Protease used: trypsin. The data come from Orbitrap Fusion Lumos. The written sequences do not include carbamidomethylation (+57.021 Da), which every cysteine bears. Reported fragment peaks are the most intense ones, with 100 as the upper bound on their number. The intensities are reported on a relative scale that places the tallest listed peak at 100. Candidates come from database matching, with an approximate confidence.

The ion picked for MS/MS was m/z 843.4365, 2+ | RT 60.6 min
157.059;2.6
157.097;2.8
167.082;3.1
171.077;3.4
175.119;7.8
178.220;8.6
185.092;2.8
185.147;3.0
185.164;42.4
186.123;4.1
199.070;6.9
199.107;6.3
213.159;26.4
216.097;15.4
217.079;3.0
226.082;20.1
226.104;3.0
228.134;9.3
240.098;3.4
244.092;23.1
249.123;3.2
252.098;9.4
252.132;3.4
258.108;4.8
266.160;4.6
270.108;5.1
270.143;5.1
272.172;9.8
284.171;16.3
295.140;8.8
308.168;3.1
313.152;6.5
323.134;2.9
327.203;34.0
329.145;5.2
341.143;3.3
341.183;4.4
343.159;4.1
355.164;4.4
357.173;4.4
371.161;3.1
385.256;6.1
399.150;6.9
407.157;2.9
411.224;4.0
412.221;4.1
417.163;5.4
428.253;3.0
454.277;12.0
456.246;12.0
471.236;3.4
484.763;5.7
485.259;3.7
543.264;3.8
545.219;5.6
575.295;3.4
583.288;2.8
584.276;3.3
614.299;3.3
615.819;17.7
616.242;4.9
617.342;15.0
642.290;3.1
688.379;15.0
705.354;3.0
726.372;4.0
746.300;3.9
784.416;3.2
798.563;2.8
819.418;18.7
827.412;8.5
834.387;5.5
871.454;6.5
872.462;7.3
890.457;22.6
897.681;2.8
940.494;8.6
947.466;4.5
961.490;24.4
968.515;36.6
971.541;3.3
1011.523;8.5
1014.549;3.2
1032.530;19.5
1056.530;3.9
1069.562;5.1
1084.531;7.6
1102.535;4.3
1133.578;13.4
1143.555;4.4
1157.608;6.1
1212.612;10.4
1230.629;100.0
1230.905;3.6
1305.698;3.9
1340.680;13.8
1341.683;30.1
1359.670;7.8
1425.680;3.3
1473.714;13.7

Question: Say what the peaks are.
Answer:
185.164: a2
199.107: internal-PT
213.159: b2
216.097: internal-NE-CO
226.082: internal-NE-H2O
228.134: internal-IN
244.092: internal-NE
252.132: internal-PTA-H2O
266.160: y2-H2O
270.143: internal-PTA
284.171: y2
323.134: internal-NEP-H2O
327.203: b3
341.143: internal-NEP
341.183: internal-PTAA
412.221: internal-PTAAA
428.253: a4
454.277: y4
456.246: b4
471.236: internal-YGLH
615.819: y12^2
617.342: y5
688.379: y6
819.418: y7
890.457: y8
961.490: y9
1032.530: y10
1133.578: y11
1212.612: y12-H2O
1230.629: y12
1359.670: y13
1473.714: y14

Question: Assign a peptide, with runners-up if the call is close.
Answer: VINEPTAAAMAYGLHK
Confidence: very strong

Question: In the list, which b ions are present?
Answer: b2, b3 and b4.

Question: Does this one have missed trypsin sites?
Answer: Missed cleavages: none.